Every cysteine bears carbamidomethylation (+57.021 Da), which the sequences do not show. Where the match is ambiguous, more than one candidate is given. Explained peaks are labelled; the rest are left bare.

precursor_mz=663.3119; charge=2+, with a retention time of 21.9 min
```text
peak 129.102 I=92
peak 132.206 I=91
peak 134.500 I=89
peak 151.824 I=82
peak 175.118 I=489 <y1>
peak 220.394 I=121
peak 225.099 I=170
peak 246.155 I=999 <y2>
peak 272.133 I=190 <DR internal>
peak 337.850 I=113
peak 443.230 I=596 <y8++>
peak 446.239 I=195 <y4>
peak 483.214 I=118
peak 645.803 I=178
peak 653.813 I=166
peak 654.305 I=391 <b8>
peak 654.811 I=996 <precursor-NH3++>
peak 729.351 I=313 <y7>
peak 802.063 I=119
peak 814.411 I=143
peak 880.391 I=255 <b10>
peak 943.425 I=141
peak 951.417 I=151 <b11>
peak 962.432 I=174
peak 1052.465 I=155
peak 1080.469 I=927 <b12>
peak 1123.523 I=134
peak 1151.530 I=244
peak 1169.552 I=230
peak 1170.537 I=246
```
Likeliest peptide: GGGGPDRGPEAEAR
Reliability: 0.99
Alternative assignments: -
Modifications: none
Elemental formula: C52H84N20O21
Error: -2.1 ppm
Explained intensity: 66%
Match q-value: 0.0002
Protein match: Chloride intracellular channel protein 6 (CLIC6, Q96NY7)
Measured neutral mass: 1324.609 Da
Termini: one end was not made by the enzyme
Residues the ladder does not order: G1-D6, P9-E10

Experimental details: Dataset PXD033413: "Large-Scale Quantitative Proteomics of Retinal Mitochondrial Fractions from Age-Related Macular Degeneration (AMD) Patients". Sample source (organism): Homo sapiens. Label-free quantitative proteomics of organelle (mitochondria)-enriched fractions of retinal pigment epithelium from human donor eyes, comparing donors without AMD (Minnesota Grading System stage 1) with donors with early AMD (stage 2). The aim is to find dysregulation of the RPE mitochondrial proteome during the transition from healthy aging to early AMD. Conditions of this sample: material: retinal pigment epithelium, organelle-enriched fraction; clinical group: no AMD (Minnesota Grading System stage 1). Proteolysis: trypsin. Instrument | Orbitrap Fusion Lumos.